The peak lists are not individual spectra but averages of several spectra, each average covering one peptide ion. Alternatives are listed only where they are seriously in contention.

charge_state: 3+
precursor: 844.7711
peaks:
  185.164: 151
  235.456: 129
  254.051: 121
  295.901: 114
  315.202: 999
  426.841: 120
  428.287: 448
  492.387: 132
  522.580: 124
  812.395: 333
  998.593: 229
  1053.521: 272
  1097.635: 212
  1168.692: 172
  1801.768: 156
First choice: VRQQQGDC[Carbamidomethyl]PTGHAVITLAGDLPAK (confidence 90%)
PTMs: carbamidomethylation on C8 | Elemental formula: C107H178N34O35S | Intensity explained: 64% | Backbone bonds with an ion: 6 of 23 | From protein: O-acetyl-ADP-ribose deacetylase (ymdB, P0A8D6) | Residues: 53-76 | Organism: Escherichia coli | Residues the ladder does not order: V1-D7, C8-H12, I15-D20, P22-K24
Peaks accounted for:
315.20,y3
428.29,y4
812.40,b7
998.59,y10
1097.64,y11
1168.69,y12

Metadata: Organism: Escherichia coli. Precursor fragmentation: HCD.